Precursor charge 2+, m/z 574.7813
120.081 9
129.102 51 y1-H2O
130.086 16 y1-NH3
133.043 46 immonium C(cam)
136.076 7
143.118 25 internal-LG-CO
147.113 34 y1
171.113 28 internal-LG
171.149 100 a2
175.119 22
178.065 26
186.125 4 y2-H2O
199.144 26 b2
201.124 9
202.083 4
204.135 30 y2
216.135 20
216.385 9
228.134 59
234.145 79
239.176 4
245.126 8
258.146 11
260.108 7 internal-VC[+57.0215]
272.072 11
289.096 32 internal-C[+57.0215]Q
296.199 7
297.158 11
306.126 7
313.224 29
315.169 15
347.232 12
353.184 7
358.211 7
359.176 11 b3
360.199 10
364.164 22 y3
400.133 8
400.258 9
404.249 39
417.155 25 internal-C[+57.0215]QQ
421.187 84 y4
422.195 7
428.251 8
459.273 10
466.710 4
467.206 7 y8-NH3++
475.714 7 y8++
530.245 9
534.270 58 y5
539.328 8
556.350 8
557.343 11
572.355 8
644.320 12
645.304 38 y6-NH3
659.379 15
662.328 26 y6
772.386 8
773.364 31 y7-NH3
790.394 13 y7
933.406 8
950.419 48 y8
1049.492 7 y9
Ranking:
- VVC[+57.0215]QQLGC[+57.0215]GK - confident
Modifications: carbamidomethylation on C3 and carbamidomethylation on C8
Theoretical neutral mass: 1147.5478 Da
Mass error: +0.2 ppm
Bonds covered: 9 of 9
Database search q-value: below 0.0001
Neutral mass: 1147.548 Da

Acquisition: The biological source of the sample is Mus musculus. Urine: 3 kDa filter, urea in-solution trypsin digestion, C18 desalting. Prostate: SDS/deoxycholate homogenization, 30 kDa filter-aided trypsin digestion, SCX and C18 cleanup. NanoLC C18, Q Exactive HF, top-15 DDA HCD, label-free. Experimental condition: material: prostate; treatment: untreated; time: 8 weeks. Peptides were produced with trypsin as the protease. Fragmentation was done with HCD.